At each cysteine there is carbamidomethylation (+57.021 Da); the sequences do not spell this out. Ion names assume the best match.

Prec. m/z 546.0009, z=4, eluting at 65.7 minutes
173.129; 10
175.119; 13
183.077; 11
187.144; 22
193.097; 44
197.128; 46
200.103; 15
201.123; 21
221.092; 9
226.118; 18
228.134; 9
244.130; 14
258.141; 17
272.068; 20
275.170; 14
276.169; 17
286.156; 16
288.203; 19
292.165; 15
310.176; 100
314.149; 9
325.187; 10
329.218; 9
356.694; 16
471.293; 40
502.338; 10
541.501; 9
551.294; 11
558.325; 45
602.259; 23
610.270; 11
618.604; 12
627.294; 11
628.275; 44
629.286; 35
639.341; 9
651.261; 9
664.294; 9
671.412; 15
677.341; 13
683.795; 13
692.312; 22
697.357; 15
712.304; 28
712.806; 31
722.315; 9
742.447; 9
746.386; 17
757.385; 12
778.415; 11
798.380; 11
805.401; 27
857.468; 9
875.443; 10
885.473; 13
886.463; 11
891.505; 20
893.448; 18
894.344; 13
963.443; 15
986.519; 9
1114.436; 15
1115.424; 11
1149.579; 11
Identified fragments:
310.176	y2 +YK
629.286	y5 +GFD
757.385	y6 +K
602.259	y10++
683.795	y11++ +Y
712.304	y12++ +G
712.806	b12++
292.165	y2-H2O
272.068	b2-NH3
627.294	b5-H2O
628.275	b5-NH3
314.149	b5-H2O++
798.380	b7-NH3
541.501	precursor-H2O++++
Hits:
1) QCIKDIGYDDSEKGFDYK [fairly confident]
Modifications: only the fixed ones
Calculated mass: 2179.9732 Da
Mass error: +0.6 ppm
Matched intensity: 31%
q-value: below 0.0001
Source protein: S-adenosylmethionine synthase (NEMVEDRAFT_v1g237177, A7SEP5)
Protein positions: 98-115
Observed mass: 2179.974 Da
Order taken from the database: Q1-I6, D9-E12, G14-D16, Y17-K18

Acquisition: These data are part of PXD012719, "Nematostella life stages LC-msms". The biological material was derived from Nematostella vectensis. Proteolysis: trypsin. Instrument: Q Exactive (fragmentation by HCD).